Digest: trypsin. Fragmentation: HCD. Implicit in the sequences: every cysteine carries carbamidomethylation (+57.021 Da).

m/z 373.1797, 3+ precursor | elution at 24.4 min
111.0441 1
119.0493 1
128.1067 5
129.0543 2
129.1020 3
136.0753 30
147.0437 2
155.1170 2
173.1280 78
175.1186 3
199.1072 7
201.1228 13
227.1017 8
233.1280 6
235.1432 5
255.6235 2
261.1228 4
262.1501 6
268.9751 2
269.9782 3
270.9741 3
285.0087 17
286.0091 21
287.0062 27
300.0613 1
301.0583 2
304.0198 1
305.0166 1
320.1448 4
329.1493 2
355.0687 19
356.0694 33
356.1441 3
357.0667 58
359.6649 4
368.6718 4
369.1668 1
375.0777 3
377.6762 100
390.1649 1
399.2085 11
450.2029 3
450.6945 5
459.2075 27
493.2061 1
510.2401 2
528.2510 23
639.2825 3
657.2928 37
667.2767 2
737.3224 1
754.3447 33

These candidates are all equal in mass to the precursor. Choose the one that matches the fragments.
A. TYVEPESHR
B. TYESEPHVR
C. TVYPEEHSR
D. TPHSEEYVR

TVYPEEHSR, option C. Series b and y, matched ions: 5 for A, 1 for B, 10 for C and 2 for D.

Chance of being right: 0.99
Peak labels: 175.12 is y1; 262.15 is y2; 399.21 is y3; 528.25 is y4; 657.29 is y5; 329.15 is y5++; 754.34 is y6; 377.68 is y6++; 459.21 is y7++; 201.12 is b2; 510.24 is y4-H2O; 255.62 is y4-H2O++; 639.28 is y5-H2O; 320.14 is y5-H2O++; 737.32 is y6-NH3; 368.67 is y6-H2O++; 369.17 is y6-NH3++; 450.20 is y7-H2O++; 450.69 is y7-NH3++; 173.13 is a2; 199.11 is internal PE-CO; 227.10 is internal PE; 233.13 is internal YP-CO; 261.12 is internal YP; 356.14 is internal PEE; 390.16 is internal YPE; 493.21 is internal PEEH; 136.08 is imm Y